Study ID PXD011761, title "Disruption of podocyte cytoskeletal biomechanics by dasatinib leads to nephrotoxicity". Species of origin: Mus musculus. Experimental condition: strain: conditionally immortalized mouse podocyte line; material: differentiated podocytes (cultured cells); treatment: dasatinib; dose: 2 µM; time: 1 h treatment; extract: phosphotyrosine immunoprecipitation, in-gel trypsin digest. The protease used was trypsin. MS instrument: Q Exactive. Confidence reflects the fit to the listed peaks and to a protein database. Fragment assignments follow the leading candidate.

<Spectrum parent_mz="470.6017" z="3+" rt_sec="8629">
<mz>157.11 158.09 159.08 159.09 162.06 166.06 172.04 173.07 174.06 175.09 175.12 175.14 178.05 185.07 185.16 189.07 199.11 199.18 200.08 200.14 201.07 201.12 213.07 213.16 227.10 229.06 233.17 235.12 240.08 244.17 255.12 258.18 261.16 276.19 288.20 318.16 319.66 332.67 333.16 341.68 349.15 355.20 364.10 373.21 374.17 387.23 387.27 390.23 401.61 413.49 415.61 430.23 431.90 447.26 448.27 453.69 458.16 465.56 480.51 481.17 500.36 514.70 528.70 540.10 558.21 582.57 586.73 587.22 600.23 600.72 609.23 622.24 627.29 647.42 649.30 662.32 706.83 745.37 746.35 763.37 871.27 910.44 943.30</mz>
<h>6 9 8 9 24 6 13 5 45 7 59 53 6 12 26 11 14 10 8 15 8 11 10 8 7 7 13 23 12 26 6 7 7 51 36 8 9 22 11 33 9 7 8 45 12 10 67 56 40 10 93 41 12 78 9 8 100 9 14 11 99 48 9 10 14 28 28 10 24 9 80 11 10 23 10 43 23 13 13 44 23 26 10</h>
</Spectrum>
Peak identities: 175.12: y1 +R, 288.20: y2 +I, 387.27: y3 +V, 500.36: y4 +L, 647.42: y5 +F, 662.32: b5, 763.37: b6 +T, 910.44: b7 +F, 157.11: y1-H2O, 158.09: y1-NH3, 745.37: b6-H2O, 746.35: b6-NH3, 200.14: a2
Best match: NIRYDTFLVIR 99%
Chemical formula: C65H104N18O17
Theoretical neutral mass: 1408.7827 Da
Precursor error: +0.4 ppm
Intensity explained: 24%
Backbone bonds with an ion: 6 of 10
Species: Mus musculus
Neutral mass: 1408.783 Da
Order not shown by the fragments: N1-D5